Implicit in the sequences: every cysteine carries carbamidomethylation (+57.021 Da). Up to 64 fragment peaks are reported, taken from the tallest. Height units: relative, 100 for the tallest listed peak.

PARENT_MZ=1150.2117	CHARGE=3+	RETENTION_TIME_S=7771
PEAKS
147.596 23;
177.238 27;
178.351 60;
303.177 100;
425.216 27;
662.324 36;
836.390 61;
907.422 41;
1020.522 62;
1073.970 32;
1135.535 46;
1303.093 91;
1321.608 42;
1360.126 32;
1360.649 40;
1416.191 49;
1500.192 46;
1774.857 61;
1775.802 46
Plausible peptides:
1. LSSGGSELLCEGLFSHPNEIWDLASSPFDQR: 90%
Modified residues: only the fixed ones
Calculated monoisotopic mass: 3447.6041 Da
Precursor mass error: +2.6 ppm
Share of listed intensity explained: 64%
Bonds covered: 10 of 30
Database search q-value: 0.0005
Neutral mass: 3447.613 Da
Order not fixed by the main ion series: L1-E7, C10-H16, P17-I20, P27-D29, Q30-R31
Labelled peaks:
y(2)+ 303.177
y(5)+ 662.324
y(7)+ 836.390
y(8)+ 907.422
y(9)+ 1020.522
y(10)+ 1135.535
y(11)+ 1321.608
y(15)+ 1774.857
y(22)++ 1303.093
y(24)++ 1416.191

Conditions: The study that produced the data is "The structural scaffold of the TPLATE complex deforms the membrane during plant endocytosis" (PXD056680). The sample is from Arabidopsis thaliana. Purified TPLATE complex crosslinked with DSSO in solution, reduced, alkylated, Trypsin/LysC digested; nanoLC on 50 cm μPAC C18 column, Orbitrap Fusion Lumos data-dependent acquisition with stepped HCD. enzyme=trypsin.